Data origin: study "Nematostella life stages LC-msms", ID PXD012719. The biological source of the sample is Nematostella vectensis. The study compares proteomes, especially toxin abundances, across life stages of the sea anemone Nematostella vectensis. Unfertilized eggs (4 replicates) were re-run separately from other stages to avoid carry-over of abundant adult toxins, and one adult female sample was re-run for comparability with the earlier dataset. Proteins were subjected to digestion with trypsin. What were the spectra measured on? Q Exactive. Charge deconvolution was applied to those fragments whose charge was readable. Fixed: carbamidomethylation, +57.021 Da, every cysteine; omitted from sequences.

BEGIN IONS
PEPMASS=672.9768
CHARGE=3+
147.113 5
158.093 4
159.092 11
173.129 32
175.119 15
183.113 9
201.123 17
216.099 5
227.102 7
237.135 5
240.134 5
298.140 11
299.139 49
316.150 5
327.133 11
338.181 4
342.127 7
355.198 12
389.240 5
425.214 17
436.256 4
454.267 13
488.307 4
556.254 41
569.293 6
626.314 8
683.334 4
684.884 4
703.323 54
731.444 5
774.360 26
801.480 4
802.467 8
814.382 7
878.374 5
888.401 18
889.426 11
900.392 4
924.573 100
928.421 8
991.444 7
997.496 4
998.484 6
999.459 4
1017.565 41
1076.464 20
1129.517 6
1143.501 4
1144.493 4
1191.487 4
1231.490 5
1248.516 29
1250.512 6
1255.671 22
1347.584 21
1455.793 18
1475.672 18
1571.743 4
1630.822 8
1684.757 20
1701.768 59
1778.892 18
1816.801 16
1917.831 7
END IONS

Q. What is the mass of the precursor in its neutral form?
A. 2015.909 Da, found by subtracting 1.00728 from the m/z and multiplying the difference by 3.

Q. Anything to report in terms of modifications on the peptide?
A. No, nothing to report.

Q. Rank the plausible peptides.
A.
- VTDPEKVGDGMNAFMSYR (confident)

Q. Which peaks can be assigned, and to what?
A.
ion	m/z
y(1)-NH3	158.093
a(2)	173.129
y(1)	175.119
b(2)-H2O	183.113
b(2)	201.123
int PE	227.102
b(3)-H2O	298.140
b(3)	316.150
y(2)	338.181
int DPE	342.127
int PEK	355.198
y(3)	425.214
int PEKV	454.267
y(4)	556.254
int PEKVGD	626.314
y(5)	703.323
y(6)	774.360
y(7)	888.401
y(16)-NH3^2	900.392
b(10)	998.484
y(9)	1076.464
b(11)	1129.517
y(10)	1191.487
y(11)-NH3	1231.490
y(11)	1248.516
y(12)	1347.584
y(13)	1475.672
y(15)-NH3	1684.757
y(15)	1701.768
y(16)	1816.801
y(17)	1917.831

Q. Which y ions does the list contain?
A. y1, y2, y3, y4, y5, y6, y7, y9, y10, y11, y12, y13, y15, y16 and y17.